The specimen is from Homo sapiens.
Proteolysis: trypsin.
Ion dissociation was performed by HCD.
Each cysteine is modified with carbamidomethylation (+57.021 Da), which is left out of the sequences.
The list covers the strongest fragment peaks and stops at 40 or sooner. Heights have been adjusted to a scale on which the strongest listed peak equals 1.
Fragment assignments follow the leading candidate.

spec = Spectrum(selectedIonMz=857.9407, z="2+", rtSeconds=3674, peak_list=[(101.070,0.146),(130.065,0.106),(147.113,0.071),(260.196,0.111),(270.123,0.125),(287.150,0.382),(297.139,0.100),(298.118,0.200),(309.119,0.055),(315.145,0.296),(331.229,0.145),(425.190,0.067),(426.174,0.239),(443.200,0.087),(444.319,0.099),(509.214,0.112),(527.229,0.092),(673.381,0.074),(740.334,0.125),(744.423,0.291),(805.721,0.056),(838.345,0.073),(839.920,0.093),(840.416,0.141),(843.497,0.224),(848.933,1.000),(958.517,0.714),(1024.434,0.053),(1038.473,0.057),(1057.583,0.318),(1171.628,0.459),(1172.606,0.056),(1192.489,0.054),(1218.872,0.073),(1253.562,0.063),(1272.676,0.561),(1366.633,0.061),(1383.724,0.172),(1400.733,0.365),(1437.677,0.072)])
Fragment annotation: 101.070 is a1, 147.113 is y1, 260.196 is y2, 287.150 is a2, 298.118 is b2-NH3, 315.145 is b2, 331.229 is y3, 425.190 is b3-H2O, 426.174 is b3-NH3, 443.200 is b3, 444.319 is y4, 527.229 is b4-NH3, 673.381 is y6, 740.334 is b6-NH3, 744.423 is y7, 843.497 is y8, 848.933 is prec-H2O++, 958.517 is y9, 1057.583 is y10, 1171.628 is y11, 1253.562 is b11-H2O, 1272.676 is y12, 1366.633 is b12-H2O, 1400.733 is y13, 1437.677 is b13-H2O
Proposed sequence: QWQTNVDVANDLALK [0.99]
Formula: C75H119N21O25 | Calculated monoisotopic mass: 1713.8686 Da | Precursor mass error: -1.0 ppm | Backbone bonds with an ion: 12 of 14 | From protein: Dystrophin (DMD, P11532) | Observed mass: 1713.867 Da | Residues whose order the peaks leave open: Q1-W2, N10-D11